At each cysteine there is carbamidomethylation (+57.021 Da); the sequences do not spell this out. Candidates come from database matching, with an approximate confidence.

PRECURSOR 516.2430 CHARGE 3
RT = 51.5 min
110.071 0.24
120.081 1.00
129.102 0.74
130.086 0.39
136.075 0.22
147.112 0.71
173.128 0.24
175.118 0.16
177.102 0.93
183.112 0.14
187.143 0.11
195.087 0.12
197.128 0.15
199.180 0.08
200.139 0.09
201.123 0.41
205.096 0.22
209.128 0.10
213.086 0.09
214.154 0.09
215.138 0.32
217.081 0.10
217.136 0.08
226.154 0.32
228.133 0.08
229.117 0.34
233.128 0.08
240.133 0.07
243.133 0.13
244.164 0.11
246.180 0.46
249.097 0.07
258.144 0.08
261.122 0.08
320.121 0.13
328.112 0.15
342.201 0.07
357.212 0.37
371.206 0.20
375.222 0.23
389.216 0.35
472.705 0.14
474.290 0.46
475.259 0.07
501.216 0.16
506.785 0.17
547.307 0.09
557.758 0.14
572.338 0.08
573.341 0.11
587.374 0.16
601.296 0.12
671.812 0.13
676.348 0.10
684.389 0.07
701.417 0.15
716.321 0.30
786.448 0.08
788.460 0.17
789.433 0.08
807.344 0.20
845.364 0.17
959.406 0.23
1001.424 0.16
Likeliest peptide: GFDLIGHSNSDQEK
Confidence: 99%
Calculated mass: 1545.7059 Da
Mass error: +0.8 ppm
Explained intensity: 40%
Bonds covered: 7 of 13
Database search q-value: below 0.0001
Protein: Rho guanine nucleotide exchange factor (GEF) 1 (arhgef1, A0A671WCT3)
Neutral mass: 1545.707 Da
Order not fixed by the main ion series: G1-F2, S8-E13
Matched peaks:
110.071 0.24 [H immonium]
120.081 1.00 [F immonium]
129.102 0.74 [y1-H2O+]
130.086 0.39 [y1-NH3+]
136.075 0.22 [?]
147.112 0.71 [y1+]
173.128 0.24 [?]
175.118 0.16 [?]
177.102 0.93 [a2+]
183.112 0.14 [?]
187.143 0.11 [?]
195.087 0.12 [?]
197.128 0.15 [?]
199.180 0.08 [?]
200.139 0.09 [?]
201.123 0.41 [?]
205.096 0.22 [b2+]
209.128 0.10 [?]
213.086 0.09 [?]
214.154 0.09 [?]
215.138 0.32 [?]
217.081 0.10 [?]
217.136 0.08 [?]
226.154 0.32 [?]
228.133 0.08 [?]
229.117 0.34 [?]
233.128 0.08 [?]
240.133 0.07 [?]
243.133 0.13 [?]
244.164 0.11 [?]
246.180 0.46 [?]
249.097 0.07 [?]
258.144 0.08 [y2-H2O+]
261.122 0.08 [?]
320.121 0.13 [b3+]
328.112 0.15 [?]
342.201 0.07 [int(DLI)]
357.212 0.37 [?]
371.206 0.20 [?]
375.222 0.23 [?]
389.216 0.35 [?]
472.705 0.14 [y8++]
474.290 0.46 [?]
475.259 0.07 [?]
501.216 0.16 [y9++]
506.785 0.17 [?]
547.307 0.09 [?]
557.758 0.14 [y10++]
572.338 0.08 [?]
573.341 0.11 [?]
587.374 0.16 [?]
601.296 0.12 [?]
671.812 0.13 [y12++]
676.348 0.10 [?]
684.389 0.07 [?]
701.417 0.15 [?]
716.321 0.30 [?]
786.448 0.08 [?]
788.460 0.17 [?]
789.433 0.08 [?]
807.344 0.20 [y7+]
845.364 0.17 [?]
959.406 0.23 [?]
1001.424 0.16 [y9+]
Likely also present: KPYPDDENLVEVK/3 at m/z 515.93, with 226.154 b2+, 246.180 y2+, 375.222 y3+, 389.216 b3+, 474.290 y4+, 587.374 y5+, 601.296 b5+, 701.417 y6+, 716.321 b6+, 845.364 b7+, 959.406 b8+

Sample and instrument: Species: Sparus aurata. Conditions of this sample: material: skin mucus; treatment: hypoxia. enzyme=trypsin. Instrument of acquisition: Q Exactive.